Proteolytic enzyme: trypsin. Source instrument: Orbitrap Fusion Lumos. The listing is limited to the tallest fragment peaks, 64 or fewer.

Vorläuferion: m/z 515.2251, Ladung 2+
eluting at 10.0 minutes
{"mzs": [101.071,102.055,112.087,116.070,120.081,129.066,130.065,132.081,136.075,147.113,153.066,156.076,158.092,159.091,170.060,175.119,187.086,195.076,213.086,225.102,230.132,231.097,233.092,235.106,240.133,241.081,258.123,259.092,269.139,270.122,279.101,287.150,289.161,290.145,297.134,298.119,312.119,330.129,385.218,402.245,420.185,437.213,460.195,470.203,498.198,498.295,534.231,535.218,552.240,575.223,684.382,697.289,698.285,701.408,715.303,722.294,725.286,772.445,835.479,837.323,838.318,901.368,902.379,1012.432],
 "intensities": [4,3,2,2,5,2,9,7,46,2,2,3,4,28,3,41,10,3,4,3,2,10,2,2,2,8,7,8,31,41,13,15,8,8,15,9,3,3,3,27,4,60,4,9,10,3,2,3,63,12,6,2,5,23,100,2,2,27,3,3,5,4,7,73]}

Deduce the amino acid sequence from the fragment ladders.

Neutral precursor mass: 1028.436 Da, from m/z 515.2251 at charge 2+.

The y-ion series, read from the C-terminus, with a start of 19.018 (water plus a proton):
y1 175.119: +156.101 = R
y2 290.145: +115.026 = D
y3 437.213: +147.068 = F
y4 552.240: +115.027 = D
y5 715.303: +163.063 = Y
From the last y ion to the whole peptide (MH+): 314.14 = a mass that would fit Q + W

So far the sequence reads [314.14]YDFDR, with masses in place of the unread parts.

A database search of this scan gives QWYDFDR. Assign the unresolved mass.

Gap 314.14 -> QW (314.138)
Peptide mass: 1028.435 Da (calculated).

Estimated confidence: almost certain
Peak annotations:
101.071 a1
112.087 R-NH3 immonium
120.081 F immonium
136.075 Y immonium
158.092 y1-NH3
159.091 W immonium
175.119 y1
287.150 a2
290.145 y2
297.134 b2-H2O
298.119 b2-NH3
420.185 y3-NH3
437.213 y3
460.195 b3-H2O
534.231 y4-H2O
535.218 y4-NH3
552.240 y4
575.223 b4-H2O
697.289 y5-H2O
715.303 y5
722.294 b5-H2O
837.323 b6-H2O